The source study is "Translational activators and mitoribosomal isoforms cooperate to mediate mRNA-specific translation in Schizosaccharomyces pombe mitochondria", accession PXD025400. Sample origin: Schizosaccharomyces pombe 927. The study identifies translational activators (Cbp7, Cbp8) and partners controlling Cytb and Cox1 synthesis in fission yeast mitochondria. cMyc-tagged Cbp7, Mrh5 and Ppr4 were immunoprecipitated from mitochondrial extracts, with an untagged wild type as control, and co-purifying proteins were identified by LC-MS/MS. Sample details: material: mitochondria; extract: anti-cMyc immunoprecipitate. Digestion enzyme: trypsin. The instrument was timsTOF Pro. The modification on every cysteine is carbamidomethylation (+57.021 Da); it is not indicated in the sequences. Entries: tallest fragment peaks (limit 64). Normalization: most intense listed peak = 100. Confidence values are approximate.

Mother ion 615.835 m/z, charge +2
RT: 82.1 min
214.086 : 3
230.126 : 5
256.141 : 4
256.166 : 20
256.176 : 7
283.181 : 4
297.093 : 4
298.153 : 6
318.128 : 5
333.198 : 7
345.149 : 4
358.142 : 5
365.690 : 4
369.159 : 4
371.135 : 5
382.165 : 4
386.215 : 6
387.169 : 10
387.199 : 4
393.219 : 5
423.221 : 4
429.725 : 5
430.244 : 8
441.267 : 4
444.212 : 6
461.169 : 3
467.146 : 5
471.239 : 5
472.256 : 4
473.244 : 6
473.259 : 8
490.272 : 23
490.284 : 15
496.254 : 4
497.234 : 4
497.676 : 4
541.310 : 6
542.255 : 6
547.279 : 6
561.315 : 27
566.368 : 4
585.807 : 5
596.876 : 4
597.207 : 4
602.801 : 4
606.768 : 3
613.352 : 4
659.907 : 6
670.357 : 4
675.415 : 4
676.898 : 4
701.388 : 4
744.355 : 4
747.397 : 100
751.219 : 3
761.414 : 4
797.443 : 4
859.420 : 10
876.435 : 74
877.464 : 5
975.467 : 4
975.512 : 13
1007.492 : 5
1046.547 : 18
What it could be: {"ALAVEWAPFAR": 0.99}
Intensity explained: 56%
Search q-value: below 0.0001
Protein match: Sorbose reductase sou1 (sou1, Q9Y6Z9)
Protein positions: 176-186
Species: Schizosaccharomyces pombe
Peak annotations:
* 256.166 = b3
* 365.690 = y6-NH3++
* 369.159 = int. EWA-H2O
* 387.169 = int. EWA
* 393.219 = y3
* 473.244 = y4-NH3
* 490.272 = y4
* 561.315 = y5
* 670.357 = b6
* 747.397 = y6
* 859.420 = y7-NH3
* 876.435 = y7
* 975.512 = y8
* 1046.547 = y9